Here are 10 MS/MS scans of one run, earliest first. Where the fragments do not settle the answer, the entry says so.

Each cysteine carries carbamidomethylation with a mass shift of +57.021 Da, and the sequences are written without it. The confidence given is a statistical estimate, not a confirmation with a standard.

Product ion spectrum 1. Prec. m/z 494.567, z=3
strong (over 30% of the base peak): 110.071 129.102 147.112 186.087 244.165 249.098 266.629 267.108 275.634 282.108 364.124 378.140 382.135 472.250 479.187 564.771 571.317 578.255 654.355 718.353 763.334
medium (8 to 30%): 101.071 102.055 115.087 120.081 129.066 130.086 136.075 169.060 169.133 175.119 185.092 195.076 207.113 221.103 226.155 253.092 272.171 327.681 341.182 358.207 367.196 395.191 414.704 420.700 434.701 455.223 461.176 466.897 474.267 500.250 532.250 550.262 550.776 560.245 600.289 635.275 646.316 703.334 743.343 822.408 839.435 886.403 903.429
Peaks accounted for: -
Proposed peptide: no peptide assigned

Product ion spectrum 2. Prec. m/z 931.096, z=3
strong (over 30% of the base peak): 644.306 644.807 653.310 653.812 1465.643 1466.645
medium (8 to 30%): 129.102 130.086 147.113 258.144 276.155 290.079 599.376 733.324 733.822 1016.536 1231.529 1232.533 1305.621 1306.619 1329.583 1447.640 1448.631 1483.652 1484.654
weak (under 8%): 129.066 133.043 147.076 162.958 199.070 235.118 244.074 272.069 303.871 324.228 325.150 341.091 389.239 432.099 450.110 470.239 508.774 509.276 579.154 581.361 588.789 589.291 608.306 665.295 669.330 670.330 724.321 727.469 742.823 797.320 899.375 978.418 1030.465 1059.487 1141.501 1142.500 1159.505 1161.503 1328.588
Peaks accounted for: -
Proposed peptide: unassigned

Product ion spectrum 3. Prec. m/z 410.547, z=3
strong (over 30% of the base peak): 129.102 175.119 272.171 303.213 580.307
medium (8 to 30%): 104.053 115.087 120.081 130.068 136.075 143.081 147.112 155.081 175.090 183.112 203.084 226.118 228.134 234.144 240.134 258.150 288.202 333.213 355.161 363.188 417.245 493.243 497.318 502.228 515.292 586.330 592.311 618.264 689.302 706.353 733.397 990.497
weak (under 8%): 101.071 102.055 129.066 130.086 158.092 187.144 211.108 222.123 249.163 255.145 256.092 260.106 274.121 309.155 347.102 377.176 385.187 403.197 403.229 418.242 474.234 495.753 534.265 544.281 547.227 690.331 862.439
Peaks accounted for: -
Proposed peptide: none found

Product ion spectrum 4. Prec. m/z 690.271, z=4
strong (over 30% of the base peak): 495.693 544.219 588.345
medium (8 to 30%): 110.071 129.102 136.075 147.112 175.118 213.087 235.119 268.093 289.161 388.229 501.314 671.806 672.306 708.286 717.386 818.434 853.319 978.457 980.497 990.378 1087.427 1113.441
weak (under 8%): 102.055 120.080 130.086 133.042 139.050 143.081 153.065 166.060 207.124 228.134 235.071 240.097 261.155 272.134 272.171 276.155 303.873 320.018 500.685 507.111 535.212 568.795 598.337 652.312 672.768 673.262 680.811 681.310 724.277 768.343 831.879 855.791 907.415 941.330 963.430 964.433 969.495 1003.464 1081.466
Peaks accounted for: -
Proposed peptide: unassigned

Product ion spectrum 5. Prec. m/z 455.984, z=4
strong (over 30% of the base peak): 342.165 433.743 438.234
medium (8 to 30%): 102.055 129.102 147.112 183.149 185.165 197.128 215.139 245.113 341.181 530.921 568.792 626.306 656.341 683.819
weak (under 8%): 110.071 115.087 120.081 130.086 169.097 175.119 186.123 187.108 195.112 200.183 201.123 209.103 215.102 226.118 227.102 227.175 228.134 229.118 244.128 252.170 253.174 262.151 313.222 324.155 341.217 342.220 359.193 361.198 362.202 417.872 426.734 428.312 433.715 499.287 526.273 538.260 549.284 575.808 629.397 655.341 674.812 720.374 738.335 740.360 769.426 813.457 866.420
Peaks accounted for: -
Proposed peptide: not identified

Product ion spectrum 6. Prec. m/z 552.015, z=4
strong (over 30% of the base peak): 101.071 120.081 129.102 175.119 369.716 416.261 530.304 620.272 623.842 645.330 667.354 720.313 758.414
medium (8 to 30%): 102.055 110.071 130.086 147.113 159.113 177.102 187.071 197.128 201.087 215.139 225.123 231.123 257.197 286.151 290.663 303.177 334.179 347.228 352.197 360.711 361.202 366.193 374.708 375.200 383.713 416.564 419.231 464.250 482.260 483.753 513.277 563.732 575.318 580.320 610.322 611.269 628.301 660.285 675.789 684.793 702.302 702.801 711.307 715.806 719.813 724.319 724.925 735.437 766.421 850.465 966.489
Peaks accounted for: -
Proposed peptide: unassigned

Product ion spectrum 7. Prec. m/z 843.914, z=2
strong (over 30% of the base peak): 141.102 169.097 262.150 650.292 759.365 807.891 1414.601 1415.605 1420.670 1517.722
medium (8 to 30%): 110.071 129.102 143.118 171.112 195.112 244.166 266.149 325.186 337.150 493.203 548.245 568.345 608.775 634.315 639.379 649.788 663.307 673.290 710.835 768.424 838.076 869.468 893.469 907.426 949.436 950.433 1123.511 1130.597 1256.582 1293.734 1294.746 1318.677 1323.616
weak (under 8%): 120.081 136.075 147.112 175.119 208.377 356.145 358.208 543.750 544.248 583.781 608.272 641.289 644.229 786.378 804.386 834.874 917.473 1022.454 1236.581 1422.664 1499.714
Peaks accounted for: -
Proposed peptide: not identified
Seems to contain ions of: APPPSLTDCIGTVDSR, charge 2, m/z 843.41; its peaks: b2+ at 169.097, y1+ at 175.119, y2+ at 262.150, b3+ at 266.149, y6+ at 634.315, y8+ at 907.426, y9+ at 1022.454, y10+ at 1123.511, y11+ at 1236.581, y12+ at 1323.616, y13+ at 1420.670, y14+ at 1517.722

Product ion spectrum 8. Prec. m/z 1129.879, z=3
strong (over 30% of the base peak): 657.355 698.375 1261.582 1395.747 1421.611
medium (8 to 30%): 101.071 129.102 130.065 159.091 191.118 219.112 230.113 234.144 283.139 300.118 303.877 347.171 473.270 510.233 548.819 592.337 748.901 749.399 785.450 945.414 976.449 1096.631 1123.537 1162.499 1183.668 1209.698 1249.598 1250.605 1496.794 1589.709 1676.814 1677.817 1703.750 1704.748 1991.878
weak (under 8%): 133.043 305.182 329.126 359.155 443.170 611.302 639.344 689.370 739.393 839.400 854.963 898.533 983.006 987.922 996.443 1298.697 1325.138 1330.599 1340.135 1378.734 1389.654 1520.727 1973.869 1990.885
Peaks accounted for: -
Proposed peptide: unidentified

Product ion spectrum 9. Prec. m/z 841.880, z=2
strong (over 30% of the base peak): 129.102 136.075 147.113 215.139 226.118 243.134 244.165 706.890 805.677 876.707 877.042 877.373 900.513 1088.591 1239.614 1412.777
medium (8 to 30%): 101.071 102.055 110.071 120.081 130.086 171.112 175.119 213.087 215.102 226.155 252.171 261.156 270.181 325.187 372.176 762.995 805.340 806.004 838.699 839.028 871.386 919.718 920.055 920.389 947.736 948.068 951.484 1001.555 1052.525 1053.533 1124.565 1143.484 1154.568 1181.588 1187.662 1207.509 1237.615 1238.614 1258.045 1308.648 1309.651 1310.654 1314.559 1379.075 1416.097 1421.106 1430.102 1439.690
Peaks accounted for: -
Proposed peptide: unassigned

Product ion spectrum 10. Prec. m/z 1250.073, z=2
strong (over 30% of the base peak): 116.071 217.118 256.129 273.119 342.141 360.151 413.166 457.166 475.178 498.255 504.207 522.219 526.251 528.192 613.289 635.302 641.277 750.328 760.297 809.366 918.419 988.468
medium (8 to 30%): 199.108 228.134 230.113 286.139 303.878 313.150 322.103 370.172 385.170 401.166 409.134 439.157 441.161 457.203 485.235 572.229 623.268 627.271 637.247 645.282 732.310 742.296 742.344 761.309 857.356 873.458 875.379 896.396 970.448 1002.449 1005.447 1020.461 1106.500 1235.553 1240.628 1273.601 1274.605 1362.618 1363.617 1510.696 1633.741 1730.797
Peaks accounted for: -
Proposed peptide: no peptide assigned

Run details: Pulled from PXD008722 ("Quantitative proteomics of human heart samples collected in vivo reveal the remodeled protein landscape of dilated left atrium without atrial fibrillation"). Taxon: Homo sapiens. The sample: material: right atrium biopsy; clinical group: mitral valve regurgitation; fraction: 8. Digested with trypsin. Data were collected with HCD fragmentation on Q Exactive.